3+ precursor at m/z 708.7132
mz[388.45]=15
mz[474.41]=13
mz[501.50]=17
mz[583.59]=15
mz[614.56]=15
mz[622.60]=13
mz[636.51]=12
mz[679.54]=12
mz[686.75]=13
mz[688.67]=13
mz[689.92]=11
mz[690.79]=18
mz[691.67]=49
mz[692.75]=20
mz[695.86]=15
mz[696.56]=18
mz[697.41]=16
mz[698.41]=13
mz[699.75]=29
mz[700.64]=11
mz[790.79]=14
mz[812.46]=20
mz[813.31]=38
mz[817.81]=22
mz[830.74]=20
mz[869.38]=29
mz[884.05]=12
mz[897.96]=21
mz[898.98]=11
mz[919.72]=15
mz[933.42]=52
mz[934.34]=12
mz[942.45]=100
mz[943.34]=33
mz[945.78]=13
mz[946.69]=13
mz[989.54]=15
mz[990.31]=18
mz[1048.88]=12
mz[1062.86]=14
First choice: AGLPPLGAIEEMDSEIIGALK
How sure: 90%
Could also be: -
Molecular formula: C94H158N22O31S
Mass error: -0.3 ppm
Matched intensity: 43%
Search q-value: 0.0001
Order not fixed by the main ion series: A1-L3, P4-I9, G18-A19, L20-K21
Marked peaks: [(942.45, "y18++"), (933.42, "b19++"), (691.67, "b14++"), (869.38, "b17++"), (830.74, "y8"), (501.50, "y5"), (614.56, "y6"), (388.45, "y4"), (919.72, "b10"), (790.79, "b9"), (945.78, "y9"), (1048.88, "b11")]

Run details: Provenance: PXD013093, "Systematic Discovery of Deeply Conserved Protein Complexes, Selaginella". Sample source (organism): Selaginella moellendorffii. Proteolysis: trypsin. Instrument for these spectra: Orbitrap Fusion Lumos. Low-resolution MS/MS; allow 0.5 m/z on fragment masses.